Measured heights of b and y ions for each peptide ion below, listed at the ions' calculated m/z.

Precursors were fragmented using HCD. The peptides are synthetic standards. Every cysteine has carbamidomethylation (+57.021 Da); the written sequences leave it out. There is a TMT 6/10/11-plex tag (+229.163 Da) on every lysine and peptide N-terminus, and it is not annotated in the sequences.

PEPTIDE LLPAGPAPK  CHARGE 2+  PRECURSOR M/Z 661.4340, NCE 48
```text
[866.5297, 3%] y7
[769.4769, 3%] y6
[698.4398, 7%] y5
[681.4497, 3%] b5
[641.4184, 4%] y4
[624.4282, 3%] b4
[553.3911, 2%] b3
[544.3656, 4%] y3
[473.3285, 77%] y2
[456.3383, 25%] b2
[376.2757, 18%] y1
[343.2543, 100%] b1
```

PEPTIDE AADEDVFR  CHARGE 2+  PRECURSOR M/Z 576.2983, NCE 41
```text
[851.3893, 7%] y7
[830.4093, 13%] b6
[780.3522, 4%] y6
[731.3409, 100%] b5
[665.3253, 27%] y5
[616.3140, 15%] b4
[536.2827, 10%] y4
[487.2714, 32%] b3
[421.2558, 58%] y3
[372.2444, 7%] b2
[322.1874, 8%] y2
[301.2073, 15%] b1
[175.1190, 51%] y1
```

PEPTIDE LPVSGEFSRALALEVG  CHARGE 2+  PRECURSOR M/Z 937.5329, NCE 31
```text
[1531.8115, 53%] y15
[1434.7587, 2%] y14
[1386.7943, 1%] b11
[1335.6903, 6%] y13
[1248.6583, 3%] y12
[1062.5942, 5%] y10
[959.5400, 2%] b7
[915.5258, 2%] y9
[900.0168, 23%] b15^2+
[850.4827, 41%] b14^2+
[828.4938, 1%] y8
[812.4716, 4%] b6
[785.9614, 8%] b13^2+
[766.4094, 2%] y15^2+
[729.4193, 8%] b12^2+
[693.9008, 5%] b11^2+
[637.3588, 1%] b10^2+
[626.4075, 4%] b4
[601.8402, 4%] b9^2+
[539.3754, 6%] b3
[440.3070, 2%] b2
[343.2543, 100%] b1
[175.1077, 2%] y2
```

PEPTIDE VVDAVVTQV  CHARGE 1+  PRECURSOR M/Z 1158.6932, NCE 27
```text
[1041.6141, 27%] b8
[913.5556, 38%] b7
[812.5079, 100%] b6
[713.4395, 86%] b5
[614.3711, 33%] b4
[543.3340, 43%] b3
[428.3070, 13%] b2
[347.1925, 3%] y3
[329.2386, 11%] b1
```

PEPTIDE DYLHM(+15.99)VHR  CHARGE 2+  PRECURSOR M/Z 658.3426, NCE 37
```text
[1004.5073, 8%] b6
[971.4880, 6%] y7
[905.4388, 12%] b5
[758.4034, 44%] b4
[695.3406, 8%] y5
[621.3445, 58%] b3
[508.2605, 36%] b2
[453.2231, 15%] b5^2+
[411.2463, 15%] y3
[379.7054, 18%] b4^2+
[345.1971, 63%] b1
[312.1779, 19%] y2
[175.1190, 100%] y1
```